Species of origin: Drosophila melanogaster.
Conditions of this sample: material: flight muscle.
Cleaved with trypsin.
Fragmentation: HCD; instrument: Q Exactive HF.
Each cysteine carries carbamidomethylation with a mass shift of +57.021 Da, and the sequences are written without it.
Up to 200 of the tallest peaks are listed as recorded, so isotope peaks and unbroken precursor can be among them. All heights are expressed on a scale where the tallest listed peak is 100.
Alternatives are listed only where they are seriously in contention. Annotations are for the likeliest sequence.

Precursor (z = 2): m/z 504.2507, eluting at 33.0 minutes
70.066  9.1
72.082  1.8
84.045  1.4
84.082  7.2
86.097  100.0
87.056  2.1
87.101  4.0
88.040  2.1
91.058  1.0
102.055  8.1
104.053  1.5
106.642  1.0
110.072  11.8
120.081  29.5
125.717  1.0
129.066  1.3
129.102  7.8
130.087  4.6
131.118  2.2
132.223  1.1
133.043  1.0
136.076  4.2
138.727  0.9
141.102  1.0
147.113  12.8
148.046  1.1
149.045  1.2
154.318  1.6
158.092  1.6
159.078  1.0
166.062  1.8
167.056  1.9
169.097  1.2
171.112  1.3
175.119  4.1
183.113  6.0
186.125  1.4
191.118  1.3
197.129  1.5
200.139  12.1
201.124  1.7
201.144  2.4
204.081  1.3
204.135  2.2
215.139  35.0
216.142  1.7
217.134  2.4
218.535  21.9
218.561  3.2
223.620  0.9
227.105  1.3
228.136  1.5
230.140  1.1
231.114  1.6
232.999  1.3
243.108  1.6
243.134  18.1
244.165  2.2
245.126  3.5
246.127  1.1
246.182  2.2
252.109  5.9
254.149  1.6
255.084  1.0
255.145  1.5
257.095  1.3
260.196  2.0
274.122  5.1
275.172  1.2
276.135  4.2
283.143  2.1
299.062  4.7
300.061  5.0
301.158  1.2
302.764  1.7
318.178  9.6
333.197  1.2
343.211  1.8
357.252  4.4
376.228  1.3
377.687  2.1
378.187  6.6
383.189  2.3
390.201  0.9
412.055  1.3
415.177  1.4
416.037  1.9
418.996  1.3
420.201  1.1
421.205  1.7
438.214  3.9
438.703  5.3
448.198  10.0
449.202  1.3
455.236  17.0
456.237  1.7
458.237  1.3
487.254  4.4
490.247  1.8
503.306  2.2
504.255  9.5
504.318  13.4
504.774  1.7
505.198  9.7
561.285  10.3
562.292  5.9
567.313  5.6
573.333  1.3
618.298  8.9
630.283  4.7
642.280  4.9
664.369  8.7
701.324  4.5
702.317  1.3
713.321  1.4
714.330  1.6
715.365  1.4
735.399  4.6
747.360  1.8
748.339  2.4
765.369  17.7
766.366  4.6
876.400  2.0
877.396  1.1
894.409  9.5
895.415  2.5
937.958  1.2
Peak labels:
147.113 y1 +K
204.135 y2 +G
318.178 y3 +N
455.236 y4 +H
618.298 y5 +Y
765.369 y6 +F
383.189 y6++
894.409 y7 +E
243.134 b2 +IE
390.201 b3 +F
129.102 y1-H2O
130.087 y1-NH3
186.125 y2-H2O
438.214 y4-NH3
748.339 y6-NH3
876.400 y7-H2O
438.703 y7-H2O++
215.139 a2
504.255 p++
252.109 internal HN
448.198 internal FYH
84.045 imm(E-H2O)
84.082 imm(K-NH3)
86.097 imm(L/I)
87.056 imm(N)
102.055 imm(E)
110.072 imm(H)
120.081 imm(F)
136.076 imm(Y)
87.101 imm(L/I) isotope
216.142 a2 isotope
449.202 internal FYH isotope
456.237 y4 isotope
766.366 y6 isotope
877.396 y7-H2O isotope
895.415 y7 isotope
Top hit: IEFYHNGK (0.99)
Mods: none | Molecular formula: C47H66N12O13 | Mass error: -0.4 ppm | Share of listed intensity explained: 58% | Cleavages seen: 7 of 7 | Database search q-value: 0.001 | Protein's organism: Drosophila melanogaster | Measured neutral mass: 1006.487 Da | Order not shown by the fragments: none